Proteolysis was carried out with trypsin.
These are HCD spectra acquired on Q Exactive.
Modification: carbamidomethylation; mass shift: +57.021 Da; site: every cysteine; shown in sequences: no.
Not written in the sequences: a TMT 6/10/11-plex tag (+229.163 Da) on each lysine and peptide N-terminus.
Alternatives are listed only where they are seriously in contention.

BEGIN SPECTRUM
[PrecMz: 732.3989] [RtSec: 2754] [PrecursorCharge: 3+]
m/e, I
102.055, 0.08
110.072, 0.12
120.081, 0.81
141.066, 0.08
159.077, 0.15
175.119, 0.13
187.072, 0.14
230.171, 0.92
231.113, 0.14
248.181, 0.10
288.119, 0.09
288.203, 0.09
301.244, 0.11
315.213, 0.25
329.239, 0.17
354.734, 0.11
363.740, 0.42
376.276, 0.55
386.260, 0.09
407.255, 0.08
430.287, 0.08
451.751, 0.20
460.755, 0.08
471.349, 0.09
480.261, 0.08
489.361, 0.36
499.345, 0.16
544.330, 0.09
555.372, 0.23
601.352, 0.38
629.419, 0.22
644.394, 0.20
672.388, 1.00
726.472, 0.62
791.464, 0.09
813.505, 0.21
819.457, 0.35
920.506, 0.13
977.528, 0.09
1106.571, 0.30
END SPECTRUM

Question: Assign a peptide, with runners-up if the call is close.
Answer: VTNGAFTGEISPGMIKD (99%)

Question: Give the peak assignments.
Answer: imm E at 102.06, imm F at 120.08, intact tag at 230.17, internal-TGE at 288.12, a1 at 301.24, b1 at 329.24, b2 at 430.29, y7-NH3^2 at 480.26, b3 at 544.33, b4 at 601.35, a5 at 644.39, b5 at 672.39, a6 at 791.46, b6 at 819.46, b7 at 920.51, b8 at 977.53, b9 at 1106.57

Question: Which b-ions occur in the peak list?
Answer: b1, b2, b3, b4, b5, b6, b7, b8 and b9.

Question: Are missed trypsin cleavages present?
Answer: Uncut after K16; total 1.

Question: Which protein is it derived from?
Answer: Triosephosphate isomerase (Tpi1, P17751), residues 70 to 86.

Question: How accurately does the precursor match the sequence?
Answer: m/z calculated: 732.3976. Resulting error: +1.8 ppm.